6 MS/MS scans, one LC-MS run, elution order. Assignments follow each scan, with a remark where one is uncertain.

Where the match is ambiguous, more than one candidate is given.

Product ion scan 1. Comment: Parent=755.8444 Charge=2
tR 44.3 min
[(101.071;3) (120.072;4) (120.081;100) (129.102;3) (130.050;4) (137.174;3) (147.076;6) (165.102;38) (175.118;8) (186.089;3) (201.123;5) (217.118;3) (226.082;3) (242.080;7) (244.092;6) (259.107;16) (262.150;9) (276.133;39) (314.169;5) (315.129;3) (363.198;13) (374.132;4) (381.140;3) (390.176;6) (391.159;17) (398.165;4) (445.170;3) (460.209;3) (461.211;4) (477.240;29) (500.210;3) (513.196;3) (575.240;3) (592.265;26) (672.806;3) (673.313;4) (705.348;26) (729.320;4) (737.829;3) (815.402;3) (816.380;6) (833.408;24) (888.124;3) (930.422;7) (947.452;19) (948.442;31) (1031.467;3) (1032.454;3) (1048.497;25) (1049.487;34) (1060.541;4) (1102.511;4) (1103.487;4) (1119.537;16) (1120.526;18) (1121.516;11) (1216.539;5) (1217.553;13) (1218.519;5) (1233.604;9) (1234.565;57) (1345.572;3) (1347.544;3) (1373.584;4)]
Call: FQNATN(deam)QLDNTSR as its M+1 isotope
Probability correct: 0.90
Competing matches: nothing close
Peaks accounted for: 101.071 is imm Q | 120.081 is imm F | 175.118 is y1 | 244.092 is int. N(deam)Q | 259.107 is b2-NH3 | 262.150 is y2 | 276.133 is b2 | 363.198 is y3 | 390.176 is b3 | 460.209 is y4-NH3 | 461.211 is b4 | 477.240 is y4 | 575.240 is y5-NH3 | 592.265 is y5 | 672.806 is y12-H2O++ | 673.313 is y12-H2O++ 13C | 705.348 is y6 | 815.402 is y7-H2O | 816.380 is y7-NH3 | 833.408 is y7 | 930.422 is y8-H2O | 948.442 is y8 | 1031.467 is y9-H2O | 1032.454 is y9-NH3 | 1049.487 is y9 | 1102.511 is y10-H2O | 1103.487 is y10-NH3 | 1120.526 is y10 | 1216.539 is y11-H2O | 1217.553 is y11-NH3 | 1234.565 is y11

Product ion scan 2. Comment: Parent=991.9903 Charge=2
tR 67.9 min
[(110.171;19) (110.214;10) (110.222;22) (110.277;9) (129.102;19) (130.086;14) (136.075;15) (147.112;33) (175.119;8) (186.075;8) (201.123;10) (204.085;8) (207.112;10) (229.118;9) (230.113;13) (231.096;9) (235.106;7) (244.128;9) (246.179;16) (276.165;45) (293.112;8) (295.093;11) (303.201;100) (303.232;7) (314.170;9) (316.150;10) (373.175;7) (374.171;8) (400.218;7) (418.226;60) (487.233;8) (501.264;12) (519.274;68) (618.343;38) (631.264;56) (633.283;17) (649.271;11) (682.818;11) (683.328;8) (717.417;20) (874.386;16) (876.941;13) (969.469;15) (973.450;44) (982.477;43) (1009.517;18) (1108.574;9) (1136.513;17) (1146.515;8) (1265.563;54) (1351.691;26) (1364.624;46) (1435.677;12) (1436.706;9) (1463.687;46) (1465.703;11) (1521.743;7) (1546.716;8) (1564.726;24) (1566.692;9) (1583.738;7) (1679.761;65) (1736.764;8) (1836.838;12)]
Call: TEREDGSVVYEVVTN(deam)GVK as its M+1 isotope
Probability correct: 0.90
Competing matches: nothing close
Peaks accounted for: 129.102 is y1-H2O | 130.086 is y1-NH3 | 136.075 is imm Y | 147.112 is y1 | 201.123 is int. VT | 229.118 is int. EV | 231.096 is b2 | 244.128 is int. GSV | 246.179 is y2 | 293.112 is int. YE | 303.201 is y3 | 316.150 is int. VTN(deam) | 400.218 is y4-H2O | 418.226 is y4 | 487.233 is b9++ | 501.264 is y5-H2O | 519.274 is y5 | 618.343 is y6 | 631.264 is b5 | 633.283 is b11++ | 682.818 is b12++ | 717.417 is y7 | 874.386 is b8 | 973.450 is b9 | 982.477 is precursor-H2O++ | 1009.517 is y9 | 1108.574 is y10 | 1136.513 is b10 | 1265.563 is b11 | 1351.691 is y13 | 1364.624 is b12 | 1463.687 is b13 | 1546.716 is b14-H2O | 1564.726 is b14 | 1679.761 is b15 | 1736.764 is b16

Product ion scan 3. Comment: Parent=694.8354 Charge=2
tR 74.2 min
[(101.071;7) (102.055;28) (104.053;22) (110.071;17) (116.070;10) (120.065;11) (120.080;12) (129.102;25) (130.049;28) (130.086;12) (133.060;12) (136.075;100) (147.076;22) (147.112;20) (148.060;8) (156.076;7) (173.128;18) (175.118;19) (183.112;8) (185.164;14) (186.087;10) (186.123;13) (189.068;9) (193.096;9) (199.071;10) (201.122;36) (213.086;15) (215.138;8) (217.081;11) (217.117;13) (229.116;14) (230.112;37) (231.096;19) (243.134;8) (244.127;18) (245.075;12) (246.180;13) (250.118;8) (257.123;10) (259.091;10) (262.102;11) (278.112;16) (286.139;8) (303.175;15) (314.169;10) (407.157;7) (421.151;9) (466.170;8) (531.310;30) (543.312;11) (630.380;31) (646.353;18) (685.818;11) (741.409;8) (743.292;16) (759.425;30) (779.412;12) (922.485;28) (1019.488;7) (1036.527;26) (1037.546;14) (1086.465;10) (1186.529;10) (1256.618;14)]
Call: MGYNYEVGDIVK as its M+1 isotope
Probability correct: 0.99
Competing matches: nothing close
Peaks accounted for: 102.055 is imm E | 104.053 is imm M | 129.102 is y1-H2O | 130.086 is y1-NH3 | 136.075 is imm Y | 147.112 is y1 | 189.068 is b2 | 246.180 is y2 | 286.139 is int. EVG | 407.157 is int. NYE | 466.170 is b4 | 531.310 is y5 | 630.380 is y6 | 685.818 is precursor-NH3++ | 741.409 is y7-H2O | 759.425 is y7 | 922.485 is y8 | 1019.488 is y9-NH3 | 1036.527 is y9 | 1256.618 is y11

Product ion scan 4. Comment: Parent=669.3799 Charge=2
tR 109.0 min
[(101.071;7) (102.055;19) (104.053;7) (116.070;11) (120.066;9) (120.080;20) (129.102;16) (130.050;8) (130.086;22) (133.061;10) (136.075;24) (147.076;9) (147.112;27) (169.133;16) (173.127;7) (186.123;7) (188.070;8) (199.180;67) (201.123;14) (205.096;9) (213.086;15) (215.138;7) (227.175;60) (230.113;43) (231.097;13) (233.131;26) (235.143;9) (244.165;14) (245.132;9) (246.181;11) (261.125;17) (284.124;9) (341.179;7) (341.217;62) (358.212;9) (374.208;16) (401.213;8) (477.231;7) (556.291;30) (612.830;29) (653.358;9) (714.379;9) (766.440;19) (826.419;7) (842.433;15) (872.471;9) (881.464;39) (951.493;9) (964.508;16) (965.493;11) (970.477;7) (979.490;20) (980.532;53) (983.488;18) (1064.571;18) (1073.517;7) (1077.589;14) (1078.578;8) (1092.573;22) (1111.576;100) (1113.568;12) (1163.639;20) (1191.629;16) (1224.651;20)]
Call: unassigned

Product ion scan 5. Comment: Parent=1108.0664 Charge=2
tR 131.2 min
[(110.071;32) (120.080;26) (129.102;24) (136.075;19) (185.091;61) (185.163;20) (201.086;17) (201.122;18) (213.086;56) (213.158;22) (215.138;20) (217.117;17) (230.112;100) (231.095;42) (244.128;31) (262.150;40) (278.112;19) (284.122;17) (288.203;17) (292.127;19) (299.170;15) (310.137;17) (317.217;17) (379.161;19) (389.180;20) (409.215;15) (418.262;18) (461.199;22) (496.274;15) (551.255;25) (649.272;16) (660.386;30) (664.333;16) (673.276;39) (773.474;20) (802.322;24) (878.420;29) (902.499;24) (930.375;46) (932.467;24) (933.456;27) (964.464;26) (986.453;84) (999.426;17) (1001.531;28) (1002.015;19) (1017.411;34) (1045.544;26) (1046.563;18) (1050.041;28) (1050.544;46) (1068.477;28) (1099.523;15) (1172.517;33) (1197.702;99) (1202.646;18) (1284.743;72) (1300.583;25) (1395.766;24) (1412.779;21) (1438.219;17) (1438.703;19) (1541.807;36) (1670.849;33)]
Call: DPPSFEEQSPVVEILETGIK as its M+1 isotope
Probability correct: 0.99
Competing matches: nothing close
Peaks accounted for: 120.080 is imm F | 129.102 is y1-H2O | 185.091 is a2 | 213.086 is b2 | 292.127 is b3-H2O | 310.137 is b3 | 317.217 is y3 | 379.161 is b4-H2O | 418.262 is y4 | 461.199 is int. PSFE | 660.386 is y6 | 673.276 is b6 | 773.474 is y7 | 802.322 is b7 | 902.499 is y8 | 930.375 is b8 | 1001.531 is y18++ | 1017.411 is b9 | 1050.041 is y19++ | 1050.544 is y19++ 13C | 1197.702 is y11 | 1284.743 is y12 | 1395.766 is y13-NH3 | 1412.779 is y13 | 1541.807 is y14 | 1670.849 is y15

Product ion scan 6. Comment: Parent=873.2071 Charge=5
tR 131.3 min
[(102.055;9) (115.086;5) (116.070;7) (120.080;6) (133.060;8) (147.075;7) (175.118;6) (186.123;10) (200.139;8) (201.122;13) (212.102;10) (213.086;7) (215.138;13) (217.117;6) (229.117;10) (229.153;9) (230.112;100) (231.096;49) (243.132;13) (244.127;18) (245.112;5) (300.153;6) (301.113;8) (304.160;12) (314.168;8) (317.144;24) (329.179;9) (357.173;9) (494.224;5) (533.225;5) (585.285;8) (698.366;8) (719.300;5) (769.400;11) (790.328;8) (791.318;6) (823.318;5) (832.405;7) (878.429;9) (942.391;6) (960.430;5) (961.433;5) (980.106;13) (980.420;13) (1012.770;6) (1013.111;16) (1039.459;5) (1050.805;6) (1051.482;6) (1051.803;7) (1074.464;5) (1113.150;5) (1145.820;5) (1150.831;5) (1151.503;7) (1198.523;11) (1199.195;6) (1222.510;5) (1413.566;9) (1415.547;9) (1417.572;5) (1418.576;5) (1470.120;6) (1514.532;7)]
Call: IENIDLAAANDAIVIALCSAEGIAADN[+0.9840]DERM[+15.9949]MHCQNMLER as its M+1 isotope
Probability correct: 0.30
Competing matches: IENIDLAAANDAIVIALCSAEGIAADN[+0.9840]DERMM[+15.9949]HCQ[+0.9840]NMLER (0.10); IENIDLAAANDAIVIALCSAEGIAADN[+0.9840]DERM[+15.9949]MHCQN[+0.9840]MLER (0.10); IENIDLAAANDAIVIALCSAEGIAADNDERM[+15.9949]MHCQ[+0.9840]NMLER as its M+1 isotope (0.10)
Peaks accounted for, assuming the first: 102.055 is imm E | 175.118 is y1 | 215.138 is a2 | 243.132 is b2 | 300.153 is int. DLA | 301.113 is int. AND | 304.160 is y2 | 329.179 is a3 | 357.173 is b3 | 585.285 is b5 | 698.366 is b6 | 769.400 is b7 | 942.391 is y25+++ | 1013.111 is y27+++ | 1050.805 is y28+++ | 1150.831 is y31+++

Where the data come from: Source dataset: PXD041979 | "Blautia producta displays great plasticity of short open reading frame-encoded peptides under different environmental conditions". The sample was prepared from Blautia producta ATCC 27340 = DSM 2950. These conditions combined YCFA or BHI medium, different pH values and supplements (yeast extract, short-chain fatty acids or LPS). Full proteomes and low-molecular-weight fractions (after acidic or basic depletion of large proteins) were analysed by bottom-up proteomics, and two conditions were also analysed by top-down proteomics. Recorded for this sample: strain: DSM 2950; genome: CP039126; material: cells; time: exponential phase; medium: YCFA; extract: low-molecular-weight fraction, basic depletion (ACN/TEAB). The peptides come from proteins digested with trypsin. Tandem mass spectra were obtained by HCD.